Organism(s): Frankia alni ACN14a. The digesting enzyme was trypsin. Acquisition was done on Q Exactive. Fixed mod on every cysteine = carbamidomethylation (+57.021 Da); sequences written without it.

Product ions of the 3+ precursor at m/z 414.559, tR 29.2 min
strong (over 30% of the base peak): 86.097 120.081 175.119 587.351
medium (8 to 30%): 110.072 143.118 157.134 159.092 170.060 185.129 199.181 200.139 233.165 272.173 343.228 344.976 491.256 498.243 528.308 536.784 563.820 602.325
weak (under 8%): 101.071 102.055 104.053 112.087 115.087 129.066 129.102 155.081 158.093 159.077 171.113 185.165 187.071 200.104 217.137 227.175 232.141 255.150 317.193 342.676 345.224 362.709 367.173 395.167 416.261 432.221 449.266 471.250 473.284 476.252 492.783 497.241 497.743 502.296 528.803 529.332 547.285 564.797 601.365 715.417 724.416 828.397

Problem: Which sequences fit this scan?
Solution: LFGAEHPTTLR (very strong, 99%)

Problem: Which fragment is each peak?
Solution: 86.097 (L/I immonium), 102.055 (E immonium), 110.072 (H immonium), 112.087 (R-NH3 immonium), 120.081 (F immonium), 158.093 (y(1)-NH3+), 175.119 (y(1)+), 233.165 (a(2)+), 362.709 (y(6)++), 395.167 (internal-GAEH), 491.256 (y(9)++), 564.797 (y(10)++), 587.351 (y(5)+), 724.416 (y(6)+)

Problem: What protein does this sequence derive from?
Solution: ATP/GTP binding protein (Partial match) (FRAAL0472, Q0RTF2), residues 1022 to 1032.

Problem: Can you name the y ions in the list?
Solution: y1, y5, y6, y9 and y10.